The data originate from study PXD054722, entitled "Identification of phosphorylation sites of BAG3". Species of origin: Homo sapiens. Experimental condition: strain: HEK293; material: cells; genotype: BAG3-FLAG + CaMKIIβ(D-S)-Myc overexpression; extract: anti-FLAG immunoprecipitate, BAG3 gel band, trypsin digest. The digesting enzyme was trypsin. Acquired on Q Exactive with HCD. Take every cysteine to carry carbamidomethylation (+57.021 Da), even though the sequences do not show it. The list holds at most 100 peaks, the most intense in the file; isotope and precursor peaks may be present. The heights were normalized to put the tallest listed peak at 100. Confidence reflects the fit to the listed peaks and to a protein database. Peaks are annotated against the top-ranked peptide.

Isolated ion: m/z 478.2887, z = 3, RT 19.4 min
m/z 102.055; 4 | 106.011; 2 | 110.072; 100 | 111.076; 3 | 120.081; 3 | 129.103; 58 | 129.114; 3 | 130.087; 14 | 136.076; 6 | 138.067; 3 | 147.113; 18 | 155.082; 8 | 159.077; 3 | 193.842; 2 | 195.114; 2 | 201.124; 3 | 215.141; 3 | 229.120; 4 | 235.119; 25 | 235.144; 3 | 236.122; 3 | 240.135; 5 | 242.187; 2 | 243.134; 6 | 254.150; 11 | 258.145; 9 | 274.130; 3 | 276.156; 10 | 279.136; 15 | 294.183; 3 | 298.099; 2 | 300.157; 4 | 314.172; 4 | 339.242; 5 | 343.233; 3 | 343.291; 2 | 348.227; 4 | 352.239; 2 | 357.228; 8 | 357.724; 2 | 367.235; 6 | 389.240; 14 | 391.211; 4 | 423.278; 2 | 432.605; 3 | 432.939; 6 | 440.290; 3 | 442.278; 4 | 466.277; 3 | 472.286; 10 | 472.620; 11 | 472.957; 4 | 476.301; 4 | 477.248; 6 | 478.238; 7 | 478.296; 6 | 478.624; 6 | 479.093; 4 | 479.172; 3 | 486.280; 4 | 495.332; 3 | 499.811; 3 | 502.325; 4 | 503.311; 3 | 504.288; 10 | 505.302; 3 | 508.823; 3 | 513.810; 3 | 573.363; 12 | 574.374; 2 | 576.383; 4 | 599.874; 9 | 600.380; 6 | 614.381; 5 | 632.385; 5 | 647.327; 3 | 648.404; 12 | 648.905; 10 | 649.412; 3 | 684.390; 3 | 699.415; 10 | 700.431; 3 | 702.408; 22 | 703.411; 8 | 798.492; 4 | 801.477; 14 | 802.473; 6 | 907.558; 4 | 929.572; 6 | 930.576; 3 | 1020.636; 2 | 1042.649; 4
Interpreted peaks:
  147.113 y1 +K
  276.156 y2 +E
  389.240 y3 +L
  502.325 y4 +I
  573.363 y5 +A
  702.408 y6 +E
  801.477 y7 +V
  929.572 y8 +K
  1042.649 y9 +L
  599.874 y11(2+) +GV
  648.404 y12(2+) +P
  432.605 y12(3+)
  235.119 b2 +HP
  391.211 b4 +GV
  504.288 b5 +L
  632.385 b6 +K
  466.277 b9(2+) +VEA
  129.103 y1-18
  130.087 y1-17
  258.145 y2-18
  684.390 y6-18
  274.130 b3-18
  486.280 b5-18
  614.381 b6-18
  357.228 b7-18(2+)
  357.724 b7-17(2+)
  513.810 b10-18(2+)
  476.301 a5
  472.286 p-18(3+)
  472.620 p-17(3+)
  155.082 int. PG
  201.124 int. VE-28
  215.141 int. LE-28
  229.120 int. VE
  242.187 int. LK
  243.134 int. LE
  254.150 int. PGV
  300.157 int. VEA
  314.172 int. EAI
  367.235 int. PGVL
  495.332 int. PGVLK
  102.055 imm(E)
  110.072 imm(H)
  111.076 imm(H) M+1
  236.122 b2 M+1
  472.957 p-17(3+) M+1
  600.380 y11(2+) M+1
  648.905 y12(2+) M+1
  649.412 y12(2+) M+2
  703.411 y6 M+1
  802.473 y7 M+1
  930.576 y8 M+1
Plausible peptides:
1) HPGVLKVEAILEK, almost certain
Theoretical neutral mass: 1431.8449 Da
Matched intensity: 77%
Backbone bonds with an ion: 11 of 12
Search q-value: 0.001
Observed mass: 1431.844 Da
Order taken from the database: G3-V4